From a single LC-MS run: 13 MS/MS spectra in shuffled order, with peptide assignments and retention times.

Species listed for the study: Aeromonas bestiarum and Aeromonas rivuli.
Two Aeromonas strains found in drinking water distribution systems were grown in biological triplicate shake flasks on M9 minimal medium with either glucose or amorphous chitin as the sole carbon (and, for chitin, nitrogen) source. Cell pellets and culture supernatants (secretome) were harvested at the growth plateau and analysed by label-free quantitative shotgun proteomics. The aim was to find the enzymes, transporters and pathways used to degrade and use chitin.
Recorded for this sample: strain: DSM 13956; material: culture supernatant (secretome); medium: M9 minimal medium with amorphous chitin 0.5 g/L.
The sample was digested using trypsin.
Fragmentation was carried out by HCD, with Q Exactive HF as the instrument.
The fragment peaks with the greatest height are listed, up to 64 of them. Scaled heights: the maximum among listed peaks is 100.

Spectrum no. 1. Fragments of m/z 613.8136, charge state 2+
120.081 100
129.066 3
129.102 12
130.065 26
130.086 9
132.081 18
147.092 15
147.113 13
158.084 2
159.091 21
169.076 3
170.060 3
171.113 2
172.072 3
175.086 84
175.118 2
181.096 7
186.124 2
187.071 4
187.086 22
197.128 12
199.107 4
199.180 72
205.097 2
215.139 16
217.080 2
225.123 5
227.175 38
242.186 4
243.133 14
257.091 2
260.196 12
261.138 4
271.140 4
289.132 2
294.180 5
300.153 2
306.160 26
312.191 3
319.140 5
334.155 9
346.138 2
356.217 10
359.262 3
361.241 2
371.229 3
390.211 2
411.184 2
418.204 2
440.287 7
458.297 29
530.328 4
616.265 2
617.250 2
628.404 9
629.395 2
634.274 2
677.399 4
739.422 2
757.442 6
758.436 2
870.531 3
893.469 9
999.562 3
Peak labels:
mz,ion
147.113,y1
260.196,y2
359.262,y3
530.328,y5
677.399,y6
893.469,y8
334.155,b2
129.102,y1-H2O
130.086,y1-NH3
242.186,y2-H2O
306.160,a2
271.140,int(GNV)
319.140,int(FGN)
120.081,imm. F
159.091,imm. W
Interpretation: FWSEFGNVLK (99%)
Recorded at 73.5 min

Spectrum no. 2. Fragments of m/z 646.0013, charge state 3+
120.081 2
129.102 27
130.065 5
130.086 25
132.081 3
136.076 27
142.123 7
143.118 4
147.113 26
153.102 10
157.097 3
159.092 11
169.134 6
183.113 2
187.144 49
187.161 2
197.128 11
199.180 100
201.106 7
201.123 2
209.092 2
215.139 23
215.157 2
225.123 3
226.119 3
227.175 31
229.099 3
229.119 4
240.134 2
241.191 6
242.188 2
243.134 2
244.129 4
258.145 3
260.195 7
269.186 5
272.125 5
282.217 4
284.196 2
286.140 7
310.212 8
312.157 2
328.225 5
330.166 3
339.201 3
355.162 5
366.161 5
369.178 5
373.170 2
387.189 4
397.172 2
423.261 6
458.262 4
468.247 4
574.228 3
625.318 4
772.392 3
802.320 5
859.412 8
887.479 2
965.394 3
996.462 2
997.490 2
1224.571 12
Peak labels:
mz,ion
147.113,y1
260.195,y2
423.261,y3
625.318,y5
772.392,y6
859.412,y7
996.462,y8
1224.571,y10
227.175,b2
328.225,b3
129.102,y1-H2O
130.086,y1-NH3
242.188,y2-H2O
310.212,b3-H2O
199.180,a2
157.097,int(GV)
169.134,int(VP-CO)
187.144,int(LT-CO)
197.128,int(VP)
201.106,int(PM-CO)
201.123,int(LD-CO)
215.139,int(LT)
229.099,int(PM)
229.119,int(LD)
272.125,int(DGV)
286.140,int(LDG)
312.157,int(TLD-H2O)
330.166,int(TLD)
366.161,int(PMH)
369.178,int(DGVP)
387.189,int(TLDG)
120.081,imm. F
136.076,imm. Y
Interpretation: ILTLDGVPMHSFSDYLK (99%)
Recorded at 89.2 min

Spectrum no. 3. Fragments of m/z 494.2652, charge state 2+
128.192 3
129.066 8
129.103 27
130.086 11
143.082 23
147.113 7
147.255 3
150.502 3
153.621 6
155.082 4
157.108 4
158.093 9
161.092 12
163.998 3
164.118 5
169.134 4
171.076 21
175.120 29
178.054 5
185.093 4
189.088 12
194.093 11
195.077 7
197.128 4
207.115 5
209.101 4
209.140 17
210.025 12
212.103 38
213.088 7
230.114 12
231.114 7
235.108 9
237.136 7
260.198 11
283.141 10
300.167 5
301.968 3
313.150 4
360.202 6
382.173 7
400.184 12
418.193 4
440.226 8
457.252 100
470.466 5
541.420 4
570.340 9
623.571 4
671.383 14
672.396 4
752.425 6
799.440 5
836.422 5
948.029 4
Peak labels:
mz,ion
175.120,y1
360.202,y4
457.252,y5
570.340,y6
671.383,y7
799.440,y8
189.088,b2
418.193,b4
157.108,y1-H2O
158.093,y1-NH3
440.226,y5-NH3
171.076,b2-H2O
400.184,b4-H2O
161.092,a2
129.066,int(GA)
155.082,int(PG)
212.103,int(PGG)
230.114,int(TQ)
283.141,int(PGGA)
Interpretation: STQTIPGGAR (99%)
Recorded at 3.4 min

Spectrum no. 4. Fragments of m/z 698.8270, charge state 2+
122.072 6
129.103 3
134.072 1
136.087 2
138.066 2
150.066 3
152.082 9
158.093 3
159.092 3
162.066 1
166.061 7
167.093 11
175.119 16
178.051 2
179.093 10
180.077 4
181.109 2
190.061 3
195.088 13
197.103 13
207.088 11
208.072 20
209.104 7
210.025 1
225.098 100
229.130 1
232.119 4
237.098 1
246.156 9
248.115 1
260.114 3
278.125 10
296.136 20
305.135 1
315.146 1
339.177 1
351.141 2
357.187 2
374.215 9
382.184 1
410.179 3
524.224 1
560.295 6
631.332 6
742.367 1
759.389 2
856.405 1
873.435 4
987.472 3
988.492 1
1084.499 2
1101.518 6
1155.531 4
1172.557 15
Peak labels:
mz,ion
175.119,y1
246.156,y2
374.215,y3
560.295,y4
631.332,y5
759.389,y6
873.435,y7
987.472,y8
1101.518,y9
1172.557,y10
225.098,b2
296.136,b3
410.179,b4
524.224,b5
158.093,y1-NH3
229.130,y2-NH3
357.187,y3-NH3
742.367,y6-NH3
856.405,y7-NH3
1084.499,y9-NH3
1155.531,y10-NH3
207.088,b2-H2O
278.125,b3-H2O
197.103,a2
382.184,a4
181.109,int(HA-CO)
209.104,int(HA)
315.146,int(WQ)
159.092,imm. W
Interpretation: SHANNNQAWQAR (99%)
Recorded at 2.8 min

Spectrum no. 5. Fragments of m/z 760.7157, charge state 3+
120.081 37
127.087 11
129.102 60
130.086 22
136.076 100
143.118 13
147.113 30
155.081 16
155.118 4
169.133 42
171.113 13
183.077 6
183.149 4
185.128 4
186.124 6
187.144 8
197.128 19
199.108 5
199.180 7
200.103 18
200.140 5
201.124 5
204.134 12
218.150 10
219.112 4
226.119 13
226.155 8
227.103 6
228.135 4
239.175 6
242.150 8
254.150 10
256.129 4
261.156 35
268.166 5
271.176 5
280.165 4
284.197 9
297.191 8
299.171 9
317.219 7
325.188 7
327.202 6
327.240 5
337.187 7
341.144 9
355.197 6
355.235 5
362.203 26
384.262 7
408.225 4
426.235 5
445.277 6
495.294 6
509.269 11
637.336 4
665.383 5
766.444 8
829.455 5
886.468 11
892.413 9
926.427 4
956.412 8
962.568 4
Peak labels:
mz,ion
147.113,y1
204.134,y2
261.156,y3
362.203,y4
509.269,y5
637.336,y6
956.412,y9
171.113,b2
284.197,b3
355.235,b4
766.444,b9
962.568,b11
129.102,y1-H2O
130.086,y1-NH3
186.124,y2-H2O
892.413,y9-CH4SO
926.427,y18-NH3++
143.118,a2
327.240,a4
127.087,int(GP-CO)
155.081,int(GP)
169.133,int(PV-CO)
185.128,int(IA)
197.128,int(PV)
200.103,int(AQ)
201.124,int(VT)
226.119,int(AGP)
242.150,int(GIA)
254.150,int(GPV)
256.129,int(TGP)
268.166,int(PVA)
299.171,int(VAQ)
325.188,int(AGPV)
355.197,int(GPVT)
120.081,imm. F
136.076,imm. Y
Interpretation: IGIAGPVTGPVAQYGDM[Oxidation]QFTGGK (99%)
Recorded at 69.2 min

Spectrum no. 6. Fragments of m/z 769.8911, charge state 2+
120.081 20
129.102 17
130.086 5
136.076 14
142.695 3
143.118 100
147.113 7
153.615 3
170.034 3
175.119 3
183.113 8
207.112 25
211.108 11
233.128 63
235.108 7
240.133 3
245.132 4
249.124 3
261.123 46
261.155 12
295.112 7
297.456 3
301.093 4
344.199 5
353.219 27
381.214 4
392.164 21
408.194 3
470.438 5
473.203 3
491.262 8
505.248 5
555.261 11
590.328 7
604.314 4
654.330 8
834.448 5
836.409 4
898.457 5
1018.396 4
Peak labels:
mz,ion
147.113,y1
261.155,y2
408.194,y3
555.261,y4
654.330,y5
898.457,y7
211.108,b2
381.214,b4
129.102,y1-H2O
130.086,y1-NH3
491.262,y4-CH4SO
590.328,y5-CH4SO
183.113,a2
240.133,a3
353.219,a4
344.199,int(MIV)
392.164,int(PYM)
505.248,int(IPYM)
604.314,int(PYMIV)
120.081,imm. F
136.076,imm. Y
Interpretation: [Gln->pyro-Glu]-QVGIPYMIVFM[Oxidation]NK (99%)
Recorded at 106.6 min

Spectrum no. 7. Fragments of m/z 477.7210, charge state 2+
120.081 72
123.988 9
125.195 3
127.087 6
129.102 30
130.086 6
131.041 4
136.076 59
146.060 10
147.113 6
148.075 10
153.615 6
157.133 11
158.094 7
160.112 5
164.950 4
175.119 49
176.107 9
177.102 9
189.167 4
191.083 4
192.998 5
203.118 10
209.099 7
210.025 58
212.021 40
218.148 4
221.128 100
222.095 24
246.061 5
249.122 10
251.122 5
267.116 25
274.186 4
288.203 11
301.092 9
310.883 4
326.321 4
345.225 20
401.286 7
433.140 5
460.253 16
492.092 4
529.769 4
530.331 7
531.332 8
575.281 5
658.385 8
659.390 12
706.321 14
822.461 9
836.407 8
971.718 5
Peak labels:
mz,ion
175.119,y1
274.186,y2
345.225,y3
460.253,y4
575.281,y5
706.321,y6
249.122,b2
158.094,y1-NH3
221.128,a2
433.140,int(MDDA)
120.081,imm. F
Interpretation: TFMDDAVR (99%)
Recorded at 23.2 min

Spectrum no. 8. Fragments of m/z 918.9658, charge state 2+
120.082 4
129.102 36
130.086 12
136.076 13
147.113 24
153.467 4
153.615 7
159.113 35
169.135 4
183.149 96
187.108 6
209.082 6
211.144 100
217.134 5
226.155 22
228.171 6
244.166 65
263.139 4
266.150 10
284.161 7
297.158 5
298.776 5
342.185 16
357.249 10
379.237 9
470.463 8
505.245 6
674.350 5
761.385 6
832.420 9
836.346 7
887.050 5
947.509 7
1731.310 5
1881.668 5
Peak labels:
mz,ion
147.113,y1
244.166,y2
357.249,y3
674.350,y6
761.385,y7
832.420,y8
187.108,b2
284.161,b3
129.102,y1-H2O
130.086,y1-NH3
226.155,y2-H2O
266.150,b3-H2O
379.237,b4-H2O
159.113,a2
342.185,int(PLM)
505.245,int(PLMY)
136.076,imm. Y
Interpretation: SVPLMYNSLASGEMLPK (98%)
Recorded at 79.2 min

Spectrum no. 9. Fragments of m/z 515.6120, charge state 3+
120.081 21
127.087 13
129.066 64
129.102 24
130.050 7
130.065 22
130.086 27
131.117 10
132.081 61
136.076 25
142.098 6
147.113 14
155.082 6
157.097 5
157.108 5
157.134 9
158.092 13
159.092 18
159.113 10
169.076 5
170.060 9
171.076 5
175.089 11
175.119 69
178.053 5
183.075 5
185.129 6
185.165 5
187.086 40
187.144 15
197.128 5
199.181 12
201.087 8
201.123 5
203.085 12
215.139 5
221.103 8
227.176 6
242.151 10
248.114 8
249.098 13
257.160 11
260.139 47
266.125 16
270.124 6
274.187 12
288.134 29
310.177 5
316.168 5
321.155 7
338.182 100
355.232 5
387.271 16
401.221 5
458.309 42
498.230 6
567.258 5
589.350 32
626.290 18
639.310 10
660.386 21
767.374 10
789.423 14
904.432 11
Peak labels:
mz,ion
175.119,y1
274.187,y2
387.271,y3
458.309,y4
589.350,y5
660.386,y6
789.423,y7
157.108,y1-H2O
158.092,y1-NH3
257.160,y2-NH3
498.230,b4-NH3
316.168,int(MAL)
Interpretation: KRDDLQEAMALVR (99%)
Recorded at 43.7 min

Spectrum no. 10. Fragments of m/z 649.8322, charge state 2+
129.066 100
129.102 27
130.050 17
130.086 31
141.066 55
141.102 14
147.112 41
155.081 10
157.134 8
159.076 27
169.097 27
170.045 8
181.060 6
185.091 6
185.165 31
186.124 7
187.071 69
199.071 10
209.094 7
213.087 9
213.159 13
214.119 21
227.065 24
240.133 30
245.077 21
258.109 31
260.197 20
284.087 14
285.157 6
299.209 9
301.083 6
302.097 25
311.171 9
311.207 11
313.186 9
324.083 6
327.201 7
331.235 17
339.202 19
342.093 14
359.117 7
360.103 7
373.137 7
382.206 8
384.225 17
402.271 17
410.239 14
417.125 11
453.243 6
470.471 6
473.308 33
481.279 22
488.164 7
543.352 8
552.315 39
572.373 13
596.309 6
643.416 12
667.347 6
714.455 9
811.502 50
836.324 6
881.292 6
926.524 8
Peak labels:
mz,ion
147.112,y1
260.197,y2
331.235,y3
402.271,y4
473.308,y5
572.373,y6
643.416,y7
714.455,y8
811.502,y9
926.524,y10
129.066,b2
258.109,b3
373.137,b4
488.164,b5
129.102,y1-H2O
130.086,y1-NH3
214.119,int(AAA)
240.133,int(PAA)
284.087,int(GED-H2O)
302.097,int(GED)
313.186,int(AAVA)
327.201,int(AAAI)
339.202,int(PAAV)
342.093,int(EDD-H2O)
360.103,int(EDD)
410.239,int(PAAVA)
417.125,int(GEDD)
481.279,int(PAAVAA)
Interpretation: AGEDDPAAVAAAIK (99%)
Recorded at 37.1 min

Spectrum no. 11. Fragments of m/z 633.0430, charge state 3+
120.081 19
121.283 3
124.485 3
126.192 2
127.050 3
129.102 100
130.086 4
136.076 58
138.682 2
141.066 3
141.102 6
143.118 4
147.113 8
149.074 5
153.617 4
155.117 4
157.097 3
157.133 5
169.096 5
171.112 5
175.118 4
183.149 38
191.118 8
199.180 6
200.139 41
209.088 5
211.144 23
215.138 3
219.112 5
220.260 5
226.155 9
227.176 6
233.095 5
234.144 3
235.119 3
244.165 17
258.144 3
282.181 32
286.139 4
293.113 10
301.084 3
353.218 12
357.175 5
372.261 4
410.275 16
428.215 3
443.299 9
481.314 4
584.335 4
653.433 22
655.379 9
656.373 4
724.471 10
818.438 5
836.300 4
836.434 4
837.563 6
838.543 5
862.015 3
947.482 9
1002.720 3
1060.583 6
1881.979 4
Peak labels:
mz,ion
147.113,y1
244.165,y2
372.261,y3
443.299,y4
653.433,y6
724.471,y7
837.563,y8
584.335,b6
655.379,b7
818.438,b8
947.482,b9
1060.583,b10
129.102,y1-H2O
130.086,y1-NH3
226.155,y2-H2O
211.144,b2-NH3
282.181,b3-NH3
141.102,b3-H2O++
286.139,int(VAD)
353.218,int(APIA)
357.175,int(ADVA)
410.275,int(PIAK)
136.076,imm. Y
Interpretation: KVADVAAYELLAPIAKPK (99%)
Recorded at 56.5 min

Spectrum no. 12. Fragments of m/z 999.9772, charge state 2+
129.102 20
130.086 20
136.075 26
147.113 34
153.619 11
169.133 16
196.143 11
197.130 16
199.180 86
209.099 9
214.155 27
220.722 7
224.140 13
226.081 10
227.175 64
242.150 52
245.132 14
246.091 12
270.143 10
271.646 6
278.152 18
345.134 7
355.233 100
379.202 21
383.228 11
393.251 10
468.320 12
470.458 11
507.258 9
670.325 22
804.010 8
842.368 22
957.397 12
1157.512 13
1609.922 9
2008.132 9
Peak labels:
mz,ion
147.113,y1
278.152,y2
379.202,y3
507.258,y4
670.325,y5
842.368,y7
957.397,y8
1157.512,y10
227.175,b2
355.233,b3
468.320,b4
129.102,y1-H2O
130.086,y1-NH3
199.180,a2
214.155,int(IQ-CO)
242.150,int(IQ)
245.132,int(LM)
246.091,int(MN)
136.075,imm. Y
Interpretation: LIQLMNETVDGDYQTMK (99%)
Recorded at 69.3 min

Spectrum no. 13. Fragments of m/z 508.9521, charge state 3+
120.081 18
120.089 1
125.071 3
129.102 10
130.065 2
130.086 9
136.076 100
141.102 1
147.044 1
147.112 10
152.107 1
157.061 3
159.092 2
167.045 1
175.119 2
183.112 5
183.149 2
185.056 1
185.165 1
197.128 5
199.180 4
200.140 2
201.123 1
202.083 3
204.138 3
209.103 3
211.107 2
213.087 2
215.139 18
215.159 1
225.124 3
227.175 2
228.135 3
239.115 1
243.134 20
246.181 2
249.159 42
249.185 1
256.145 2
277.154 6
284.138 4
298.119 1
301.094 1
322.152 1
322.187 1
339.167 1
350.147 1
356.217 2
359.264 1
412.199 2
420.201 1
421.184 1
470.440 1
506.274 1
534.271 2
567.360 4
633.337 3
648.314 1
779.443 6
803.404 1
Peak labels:
mz,ion
147.112,y1
246.181,y2
359.264,y3
567.360,y5
779.443,y7
277.154,b2
129.102,y1-H2O
130.086,y1-NH3
249.159,a2
199.180,int(IL-CO)
200.140,int(LN-CO)
209.103,int(HA)
213.087,int(PD)
215.139,int(LE-CO)
225.124,int(LE-H2O)
227.175,int(IL)
228.135,int(LN)
243.134,int(LE)
322.187,int(HAL)
350.147,int(PDH)
356.217,int(ILE)
421.184,int(PDHA)
633.337,int(PDHALV)
136.076,imm. Y
Interpretation: YILELNPDHALVK (99%)
Recorded at 54.5 min